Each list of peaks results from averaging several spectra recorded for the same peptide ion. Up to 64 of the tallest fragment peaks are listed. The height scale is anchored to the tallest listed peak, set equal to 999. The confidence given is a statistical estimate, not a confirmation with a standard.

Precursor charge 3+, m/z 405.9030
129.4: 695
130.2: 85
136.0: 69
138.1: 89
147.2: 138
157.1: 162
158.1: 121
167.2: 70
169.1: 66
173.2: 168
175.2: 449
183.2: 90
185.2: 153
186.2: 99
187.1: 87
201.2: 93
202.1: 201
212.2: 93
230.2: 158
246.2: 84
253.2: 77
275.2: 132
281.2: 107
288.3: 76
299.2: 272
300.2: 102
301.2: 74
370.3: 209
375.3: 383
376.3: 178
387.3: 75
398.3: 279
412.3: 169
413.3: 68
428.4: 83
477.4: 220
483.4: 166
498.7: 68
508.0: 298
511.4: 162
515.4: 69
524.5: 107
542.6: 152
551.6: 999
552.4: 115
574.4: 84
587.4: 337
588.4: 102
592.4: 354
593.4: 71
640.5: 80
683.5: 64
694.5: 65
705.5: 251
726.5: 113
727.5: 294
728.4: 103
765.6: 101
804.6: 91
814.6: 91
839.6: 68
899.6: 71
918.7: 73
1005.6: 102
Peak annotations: y2++ = 138.1 | y1 = 147.2 | a2 = 183.2 | y2 = 275.2 | b7++ = 370.3 | y3 = 376.3 | b4 = 412.3 | y4 = 477.4 | b5 = 511.4 | y10++ = 551.6 | y5-H2O = 574.4 | y5 = 592.4 | y5 13C = 593.4 | y6 = 705.5 | y7 = 804.6 | y8 = 918.7 | y9 = 1005.6
Interpretation: LPSNVLDTTKK
Certainty: 98%
Formula: C53H94N14O18
Theoretical neutral mass: 1214.6871 Da
Share of listed intensity explained: 33%

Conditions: Sample origin: Zea mays. Fragmentation type: HCD. Low-resolution MS/MS; allow 0.5 m/z on fragment masses.